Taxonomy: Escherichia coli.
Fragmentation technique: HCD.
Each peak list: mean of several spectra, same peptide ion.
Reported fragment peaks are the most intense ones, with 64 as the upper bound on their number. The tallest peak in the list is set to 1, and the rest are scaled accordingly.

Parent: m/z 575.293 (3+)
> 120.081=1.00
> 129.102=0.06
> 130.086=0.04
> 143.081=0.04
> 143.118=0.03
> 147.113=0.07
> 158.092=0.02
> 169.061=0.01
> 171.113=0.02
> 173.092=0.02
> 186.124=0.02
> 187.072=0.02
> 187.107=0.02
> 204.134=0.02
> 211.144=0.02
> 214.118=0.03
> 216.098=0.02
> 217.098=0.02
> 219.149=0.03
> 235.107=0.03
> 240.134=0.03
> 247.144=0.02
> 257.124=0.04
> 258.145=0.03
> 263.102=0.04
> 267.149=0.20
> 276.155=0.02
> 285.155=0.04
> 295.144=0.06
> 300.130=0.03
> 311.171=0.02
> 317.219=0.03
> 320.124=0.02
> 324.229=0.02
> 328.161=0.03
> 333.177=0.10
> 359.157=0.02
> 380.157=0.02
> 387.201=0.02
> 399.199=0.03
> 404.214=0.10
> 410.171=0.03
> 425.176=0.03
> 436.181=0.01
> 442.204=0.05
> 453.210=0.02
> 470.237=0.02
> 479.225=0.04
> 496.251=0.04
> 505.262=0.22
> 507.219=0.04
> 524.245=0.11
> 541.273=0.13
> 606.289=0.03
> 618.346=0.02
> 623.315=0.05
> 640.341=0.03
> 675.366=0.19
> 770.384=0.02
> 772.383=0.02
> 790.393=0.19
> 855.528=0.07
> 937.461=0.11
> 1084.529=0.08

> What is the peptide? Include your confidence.
AANANVVFFDGITAGEK (very strong, 99%)

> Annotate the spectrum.
120.081 is immonium F, 129.102 is y1-H2O, 130.086 is y1-NH3, 143.081 is b2, 143.118 is GI-CO internal, 147.113 is y1, 169.061 is GE-H2O internal, 171.113 is GI internal, 173.092 is TA internal, 186.124 is NV-CO internal, 187.072 is GE internal, 214.118 is NV internal, 219.149 is VF-CO internal, 235.107 is FD-CO internal, 247.144 is VF internal, 257.124 is b3, 258.145 is y2-H2O, 263.102 is FD internal, 267.149 is FF-CO internal, 276.155 is y2, 285.155 is ANV internal, 295.144 is FF internal, 300.130 is NAN internal, 320.124 is FDG internal, 328.161 is b4, 333.177 is y3, 359.157 is TAGE internal, 399.199 is NANV internal, 404.214 is y4, 410.171 is FFD internal, 425.176 is b5-NH3, 442.204 is b5, 505.262 is y5, 524.245 is b6-NH3, 541.273 is b6, 618.346 is y6, 623.315 is b7-NH3, 640.341 is b7, 675.366 is y7, 770.384 is b8-NH3, 772.383 is y8-H2O, 790.393 is y8, 937.461 is y9, 1084.529 is y10

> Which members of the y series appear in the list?
y1, y2, y3, y4, y5, y6, y7, y8, y9 and y10.

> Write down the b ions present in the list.
b2, b3, b4, b5, b6 and b7.

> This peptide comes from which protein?
Leucine-specific-binding protein (livK, P04816), residues 187 to 203.

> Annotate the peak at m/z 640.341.
At m/z 640.341 the ion is b7, which denotes the first 7 residues (AANANVV), charge 1+.